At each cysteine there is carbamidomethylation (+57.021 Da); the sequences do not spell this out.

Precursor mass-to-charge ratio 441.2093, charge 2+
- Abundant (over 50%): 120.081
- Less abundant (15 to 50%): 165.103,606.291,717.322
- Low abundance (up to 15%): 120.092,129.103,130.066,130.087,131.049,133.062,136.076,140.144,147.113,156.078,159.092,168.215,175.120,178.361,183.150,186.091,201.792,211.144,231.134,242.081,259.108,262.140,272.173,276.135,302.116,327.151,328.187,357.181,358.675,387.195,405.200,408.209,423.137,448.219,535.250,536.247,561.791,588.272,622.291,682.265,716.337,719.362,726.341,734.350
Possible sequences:
#1 FQASWDK	confident
Formula: C41H56N10O12; Error: -4.4 ppm; Share of listed intensity explained: 63%; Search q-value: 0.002; Protein match: DNA, SC009 (AO090009000471, Q2UU40); Observed mass: 880.404 Da
Fragment assignments: imm. F = 120.081; y1-H2O = 129.103; y1-NH3 = 130.087; y1 = 147.113; imm. W = 159.092; b2-NH3 = 259.108; y2 = 262.140; b2 = 276.135; int. WD = 302.116; y6-H2O^2 = 358.675; y3 = 448.219; y4 = 535.250; y5-H2O = 588.272; y5 = 606.291; y6-H2O = 716.337; y6-NH3 = 717.322; y6 = 734.350

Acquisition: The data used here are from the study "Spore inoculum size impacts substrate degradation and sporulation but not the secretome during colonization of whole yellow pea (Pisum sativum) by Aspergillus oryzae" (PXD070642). Species in the dataset: Lathyrus oleraceus and Aspergillus oryzae RIB40. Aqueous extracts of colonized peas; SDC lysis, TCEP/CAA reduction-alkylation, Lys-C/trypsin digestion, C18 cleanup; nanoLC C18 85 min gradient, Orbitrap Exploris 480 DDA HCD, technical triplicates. Digestion was done with trypsin. Source instrument: Orbitrap Exploris 480.